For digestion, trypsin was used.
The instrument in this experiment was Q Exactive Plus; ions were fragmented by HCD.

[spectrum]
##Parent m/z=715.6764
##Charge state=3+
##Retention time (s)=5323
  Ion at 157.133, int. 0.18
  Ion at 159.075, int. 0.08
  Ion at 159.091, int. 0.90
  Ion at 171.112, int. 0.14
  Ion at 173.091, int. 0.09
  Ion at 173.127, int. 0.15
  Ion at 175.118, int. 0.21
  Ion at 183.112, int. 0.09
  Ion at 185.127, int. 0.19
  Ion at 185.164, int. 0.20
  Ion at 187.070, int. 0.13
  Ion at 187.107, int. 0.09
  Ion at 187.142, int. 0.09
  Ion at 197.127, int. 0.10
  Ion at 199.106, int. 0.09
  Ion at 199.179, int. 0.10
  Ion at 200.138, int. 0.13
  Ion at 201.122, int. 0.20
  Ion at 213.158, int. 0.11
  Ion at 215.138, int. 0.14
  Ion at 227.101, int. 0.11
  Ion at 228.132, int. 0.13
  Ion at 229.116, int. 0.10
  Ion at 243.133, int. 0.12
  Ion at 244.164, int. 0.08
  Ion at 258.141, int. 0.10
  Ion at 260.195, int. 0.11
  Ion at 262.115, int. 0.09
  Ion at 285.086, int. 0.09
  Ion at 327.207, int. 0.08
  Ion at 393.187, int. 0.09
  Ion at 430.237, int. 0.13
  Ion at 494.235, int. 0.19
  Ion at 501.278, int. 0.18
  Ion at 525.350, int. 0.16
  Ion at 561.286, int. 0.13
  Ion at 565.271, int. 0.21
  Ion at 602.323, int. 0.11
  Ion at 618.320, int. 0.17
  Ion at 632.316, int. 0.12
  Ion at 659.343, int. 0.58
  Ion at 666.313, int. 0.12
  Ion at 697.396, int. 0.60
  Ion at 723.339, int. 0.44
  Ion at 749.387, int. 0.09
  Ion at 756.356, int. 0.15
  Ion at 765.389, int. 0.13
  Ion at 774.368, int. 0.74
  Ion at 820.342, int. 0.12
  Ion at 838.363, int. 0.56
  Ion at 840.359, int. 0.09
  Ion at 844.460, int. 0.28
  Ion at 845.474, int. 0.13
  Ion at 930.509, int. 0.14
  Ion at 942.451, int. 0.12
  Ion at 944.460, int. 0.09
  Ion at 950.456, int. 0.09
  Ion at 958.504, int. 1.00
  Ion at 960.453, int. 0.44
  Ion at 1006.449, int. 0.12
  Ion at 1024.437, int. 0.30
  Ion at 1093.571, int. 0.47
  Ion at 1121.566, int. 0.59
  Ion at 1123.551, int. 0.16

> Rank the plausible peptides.
AVRVVGDFNYWDGTATAM[Oxidation]R
Estimated probability: 99%
Also possible: none

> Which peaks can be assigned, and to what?
175.118: y1 +R, 393.187: y3 +AM[Oxidation], 494.235: y4 +T, 565.271: y5 +A, 666.313: y6 +T, 723.339: y7 +G, 838.363: y8 +D, 1024.437: y9 +W, 171.112: b2 +AV, 327.207: b3 +R, 525.350: b5 +VV, 697.396: b7 +GD, 844.460: b8 +F, 958.504: b9 +N, 1121.566: b10 +Y, 561.286: b10++, 430.237: y4-CH4SO, 602.323: y6-CH4SO, 659.343: y7-CH4SO, 774.368: y8-CH4SO, 930.509: a9, 1093.571: a10, 159.075: internal GT, 173.091: internal TA, 262.115: internal FN, 159.091: imm W

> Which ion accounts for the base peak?
m/z 958.504 corresponds to b9, i.e. the first 9 residues (AVRVVGDFN), charge 1+.

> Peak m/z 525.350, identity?
The ion b5 gives the peak at m/z 525.350; it corresponds to the first 5 residues (AVRVV), charge 1+.